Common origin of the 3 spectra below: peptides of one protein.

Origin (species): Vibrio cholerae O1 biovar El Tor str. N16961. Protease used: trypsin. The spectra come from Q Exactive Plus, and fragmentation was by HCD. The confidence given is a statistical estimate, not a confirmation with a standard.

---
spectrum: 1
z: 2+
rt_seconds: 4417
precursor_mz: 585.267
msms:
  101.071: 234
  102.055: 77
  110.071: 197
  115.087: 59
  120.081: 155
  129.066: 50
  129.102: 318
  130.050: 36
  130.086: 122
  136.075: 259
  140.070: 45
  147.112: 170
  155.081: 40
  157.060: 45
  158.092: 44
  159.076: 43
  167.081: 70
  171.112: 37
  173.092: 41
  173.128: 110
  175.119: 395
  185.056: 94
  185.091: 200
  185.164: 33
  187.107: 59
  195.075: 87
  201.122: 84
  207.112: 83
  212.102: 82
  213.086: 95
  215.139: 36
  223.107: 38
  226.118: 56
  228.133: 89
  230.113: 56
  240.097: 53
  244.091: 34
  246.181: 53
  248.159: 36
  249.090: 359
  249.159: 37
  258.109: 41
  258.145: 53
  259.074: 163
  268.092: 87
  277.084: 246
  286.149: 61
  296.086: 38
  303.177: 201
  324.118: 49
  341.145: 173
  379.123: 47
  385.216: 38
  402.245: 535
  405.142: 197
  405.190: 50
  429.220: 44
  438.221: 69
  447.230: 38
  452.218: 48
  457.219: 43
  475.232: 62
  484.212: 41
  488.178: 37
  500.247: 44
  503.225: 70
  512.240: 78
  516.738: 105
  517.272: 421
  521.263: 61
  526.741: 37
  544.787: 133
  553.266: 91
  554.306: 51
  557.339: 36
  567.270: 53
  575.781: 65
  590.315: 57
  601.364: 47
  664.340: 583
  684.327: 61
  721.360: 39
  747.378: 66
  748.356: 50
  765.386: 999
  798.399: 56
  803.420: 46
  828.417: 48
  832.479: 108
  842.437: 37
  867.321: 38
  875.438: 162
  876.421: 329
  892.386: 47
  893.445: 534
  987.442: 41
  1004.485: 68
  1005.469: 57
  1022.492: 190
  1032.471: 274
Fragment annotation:
mz,ion
175.119,y1 +R
303.177,y2 +Q
402.245,y3 +V
517.272,y4 +D
664.340,y5 +F
765.386,y6 +T
893.445,y7 +Q
447.230,y7^2
1022.492,y8 +E
277.084,b2 +M(ox)E
405.142,b3 +Q
158.092,y1-NH3
286.149,y2-NH3
385.216,y3-NH3
500.247,y4-NH3
747.378,y6-H2O
748.356,y6-NH3
875.438,y7-H2O
876.421,y7-NH3
438.221,y7-H2O^2
1004.485,y8-H2O
1005.469,y8-NH3
213.086,b2-CH4SO
259.074,b2-H2O
341.145,b3-CH4SO
488.178,b4-H2O
249.090,a2
553.266,parent-CH4SO^2
212.102,int(QT-H2O)
228.133,int(VQ)
230.113,int(QT)
240.097,int(EQ-H2O)
258.109,int(EQ)
101.071,imm(Q)
102.055,imm(E)
120.081,imm(F)
Top hit: M(ox)EQTFDVQR
Confidence in the match: very high

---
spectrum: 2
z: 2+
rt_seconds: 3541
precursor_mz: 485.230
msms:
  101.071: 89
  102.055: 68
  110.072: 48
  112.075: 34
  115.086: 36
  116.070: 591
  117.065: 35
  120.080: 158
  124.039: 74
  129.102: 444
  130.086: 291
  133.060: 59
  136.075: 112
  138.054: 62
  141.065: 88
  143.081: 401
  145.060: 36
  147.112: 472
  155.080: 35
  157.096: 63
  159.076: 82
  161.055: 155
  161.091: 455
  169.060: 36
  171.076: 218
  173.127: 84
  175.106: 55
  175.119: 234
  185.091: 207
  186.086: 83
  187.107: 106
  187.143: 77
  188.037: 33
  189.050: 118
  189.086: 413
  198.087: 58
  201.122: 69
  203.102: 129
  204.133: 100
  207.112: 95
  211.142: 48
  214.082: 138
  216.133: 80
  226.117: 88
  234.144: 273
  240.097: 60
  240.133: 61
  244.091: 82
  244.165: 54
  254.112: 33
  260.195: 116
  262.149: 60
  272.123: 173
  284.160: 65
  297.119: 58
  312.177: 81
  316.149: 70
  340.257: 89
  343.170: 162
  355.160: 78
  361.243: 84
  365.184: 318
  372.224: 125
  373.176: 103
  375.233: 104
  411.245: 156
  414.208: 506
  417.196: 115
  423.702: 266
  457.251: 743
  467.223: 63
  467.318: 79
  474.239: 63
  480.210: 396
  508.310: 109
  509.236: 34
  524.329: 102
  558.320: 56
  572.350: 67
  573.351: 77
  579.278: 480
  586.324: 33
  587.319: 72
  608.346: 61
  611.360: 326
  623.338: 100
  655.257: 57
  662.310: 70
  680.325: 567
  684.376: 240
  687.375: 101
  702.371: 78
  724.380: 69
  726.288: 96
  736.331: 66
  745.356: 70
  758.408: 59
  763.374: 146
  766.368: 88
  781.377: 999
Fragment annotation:
mz,ion
147.112,y1 +K
234.144,y2 +S
365.184,y3 +M
480.210,y4 +D
579.278,y5 +V
680.325,y6 +T
781.377,y7 +T
189.086,b2 +ST
129.102,y1-H2O
130.086,y1-NH3
216.133,y2-H2O
662.310,y6-H2O
171.076,b2-H2O
272.123,b3-H2O
161.091,a2
316.149,int(TVD)
417.196,int(TTVD)
Top hit: STTTVDMSK
Confidence in the match: very high

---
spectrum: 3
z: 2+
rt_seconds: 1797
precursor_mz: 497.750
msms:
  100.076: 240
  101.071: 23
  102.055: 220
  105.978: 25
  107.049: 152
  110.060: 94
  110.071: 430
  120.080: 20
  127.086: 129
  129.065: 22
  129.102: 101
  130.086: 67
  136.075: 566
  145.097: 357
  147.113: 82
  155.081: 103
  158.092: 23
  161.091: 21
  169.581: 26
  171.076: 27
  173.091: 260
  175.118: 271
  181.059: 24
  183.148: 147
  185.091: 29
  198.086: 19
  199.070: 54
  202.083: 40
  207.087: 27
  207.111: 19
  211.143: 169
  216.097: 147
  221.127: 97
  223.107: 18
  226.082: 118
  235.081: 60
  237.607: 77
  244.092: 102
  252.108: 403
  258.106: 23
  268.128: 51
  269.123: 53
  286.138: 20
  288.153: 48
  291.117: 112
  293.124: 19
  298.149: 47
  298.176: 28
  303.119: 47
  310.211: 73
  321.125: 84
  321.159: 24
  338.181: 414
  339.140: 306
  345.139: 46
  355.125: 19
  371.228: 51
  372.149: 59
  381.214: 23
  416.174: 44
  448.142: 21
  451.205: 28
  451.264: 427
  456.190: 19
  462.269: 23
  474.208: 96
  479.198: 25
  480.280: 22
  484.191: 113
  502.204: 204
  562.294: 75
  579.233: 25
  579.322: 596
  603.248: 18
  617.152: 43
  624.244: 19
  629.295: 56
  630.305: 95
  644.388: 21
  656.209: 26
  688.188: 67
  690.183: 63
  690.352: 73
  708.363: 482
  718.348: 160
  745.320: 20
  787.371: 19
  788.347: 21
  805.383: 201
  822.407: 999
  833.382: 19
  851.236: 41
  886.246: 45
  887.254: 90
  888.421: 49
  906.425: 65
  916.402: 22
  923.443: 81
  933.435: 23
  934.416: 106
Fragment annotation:
mz,ion
175.118,y1 +R
338.181,y2 +Y
451.264,y3 +I
579.322,y4 +Q
708.363,y5 +E
822.407,y6 +N
173.091,b2 +AT
416.174,b4 +NE
158.092,y1-NH3
562.294,y4-NH3
690.352,y5-H2O
805.383,y6-NH3
906.425,y7-NH3
155.081,b2-H2O
269.123,b3-H2O
145.097,a2
198.086,int(TN-H2O)
216.097,int(TN)
226.082,int(NE-H2O)
244.092,int(NE)
258.106,int(EQ)
345.139,int(TNE)
372.149,int(NEQ)
101.071,imm(Q)
102.055,imm(E)
136.075,imm(Y)
Top hit: ATNEQIYR
Confidence in the match: very high

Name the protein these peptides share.
Ribosomal RNA large subunit methyltransferase K/L (rlmL, Q9KRZ5).

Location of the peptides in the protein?
ATNEQIYR (39-46), STTTVDMSK (568-576), MEQTFDVQR (630-638).

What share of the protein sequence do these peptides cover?
26 of 708 residues; coverage 4%.